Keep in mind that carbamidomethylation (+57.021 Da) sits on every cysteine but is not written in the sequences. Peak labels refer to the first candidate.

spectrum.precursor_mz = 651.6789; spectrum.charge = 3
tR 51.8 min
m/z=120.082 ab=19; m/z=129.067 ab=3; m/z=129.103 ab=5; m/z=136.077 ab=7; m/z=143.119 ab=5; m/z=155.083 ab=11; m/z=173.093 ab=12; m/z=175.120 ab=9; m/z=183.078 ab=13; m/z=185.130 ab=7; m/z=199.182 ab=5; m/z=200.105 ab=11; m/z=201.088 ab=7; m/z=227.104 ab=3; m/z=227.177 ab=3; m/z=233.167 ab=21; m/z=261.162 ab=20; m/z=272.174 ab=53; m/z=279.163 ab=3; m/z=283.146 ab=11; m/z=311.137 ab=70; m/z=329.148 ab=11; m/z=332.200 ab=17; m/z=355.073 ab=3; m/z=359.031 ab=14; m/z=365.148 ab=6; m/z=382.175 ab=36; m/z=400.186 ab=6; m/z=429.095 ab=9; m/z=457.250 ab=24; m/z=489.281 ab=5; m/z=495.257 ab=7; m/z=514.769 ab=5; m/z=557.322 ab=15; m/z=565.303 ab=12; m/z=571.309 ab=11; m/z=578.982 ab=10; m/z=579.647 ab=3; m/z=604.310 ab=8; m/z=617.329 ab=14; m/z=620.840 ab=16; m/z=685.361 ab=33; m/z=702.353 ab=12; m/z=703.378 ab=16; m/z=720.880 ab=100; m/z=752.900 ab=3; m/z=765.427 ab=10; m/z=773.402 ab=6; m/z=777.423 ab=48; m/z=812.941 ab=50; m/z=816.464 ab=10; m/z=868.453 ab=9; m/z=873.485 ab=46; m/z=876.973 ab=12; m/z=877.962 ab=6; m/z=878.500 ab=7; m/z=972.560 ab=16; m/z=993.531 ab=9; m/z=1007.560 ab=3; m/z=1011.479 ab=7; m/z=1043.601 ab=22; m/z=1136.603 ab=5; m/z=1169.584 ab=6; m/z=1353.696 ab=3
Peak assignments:
175.120 → y(1)+ +R
272.174 → y(2)+ +P
557.322 → y(4)+ +RE
279.163 → y(4)++
457.250 → y(7)++ +LQD
514.769 → y(8)++ +D
571.309 → y(9)++ +L
620.840 → y(10)++ +V
685.361 → y(11)++ +E
720.880 → y(12)++ +A
777.423 → y(13)++ +L
812.941 → y(14)++ +A
876.973 → y(15)++ +Q
201.088 → b(2)+ +EA
329.148 → b(3)+ +Q
400.186 → b(4)+ +A
868.453 → y(15)-NH3++
183.078 → b(2)-H2O+
311.137 → b(3)-H2O+
382.175 → b(4)-H2O+
495.257 → b(5)-H2O+
173.093 → a(2)+
185.130 → AL internal
200.105 → AQ internal
227.104 → EP internal
Candidate peptides:
- EAQALAEVLDLQDREPR [99%]
Modifications: none
Elemental formula: C82H137N25O30
Theoretical neutral mass: 1951.9963 Da
Error: +9.5 ppm
Backbone bonds with an ion: 12 of 16
Protein match: Agouti-related protein (AGRP, O00253)
Taxon: Homo sapiens

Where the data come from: Sample from Homo sapiens. MS2 fragmentation method: HCD.